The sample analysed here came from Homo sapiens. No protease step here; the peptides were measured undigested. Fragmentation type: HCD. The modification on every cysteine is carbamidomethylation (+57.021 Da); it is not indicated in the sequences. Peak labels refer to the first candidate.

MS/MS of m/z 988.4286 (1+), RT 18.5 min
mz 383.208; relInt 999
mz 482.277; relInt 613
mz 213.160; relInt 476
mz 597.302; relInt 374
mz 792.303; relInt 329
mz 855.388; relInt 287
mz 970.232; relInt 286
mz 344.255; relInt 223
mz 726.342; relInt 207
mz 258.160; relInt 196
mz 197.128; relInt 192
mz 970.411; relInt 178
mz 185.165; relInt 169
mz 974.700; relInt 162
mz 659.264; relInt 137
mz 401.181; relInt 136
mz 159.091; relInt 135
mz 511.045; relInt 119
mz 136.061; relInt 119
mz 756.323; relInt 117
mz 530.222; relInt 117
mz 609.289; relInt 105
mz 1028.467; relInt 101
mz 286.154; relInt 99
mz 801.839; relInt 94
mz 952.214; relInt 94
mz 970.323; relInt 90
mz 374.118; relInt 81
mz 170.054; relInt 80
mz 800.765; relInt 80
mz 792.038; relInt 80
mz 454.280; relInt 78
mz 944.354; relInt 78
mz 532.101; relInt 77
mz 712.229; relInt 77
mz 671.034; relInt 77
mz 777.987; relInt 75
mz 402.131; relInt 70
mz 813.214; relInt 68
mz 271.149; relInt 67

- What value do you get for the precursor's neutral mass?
  The calculation (m/z − 1.00728) × 1 returns 987.421 Da.

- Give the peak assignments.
    159.091 immonium W
  197.128 b2
  258.160 int(VW-CO)
  286.154 int(VW)
  374.118 y3-H2O
  383.208 b3
  401.181 int(WVD)
  454.280 a4
  482.277 b4
  530.222 int(WVDE)
  597.302 b5
  726.342 b6
  792.303 y6
  855.388 b7
  970.411 parent-H2O

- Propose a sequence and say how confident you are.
  PVWVDEED
How sure: near certain

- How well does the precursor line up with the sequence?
  Calculation gives m/z 988.4258, hence an error of +2.8 ppm.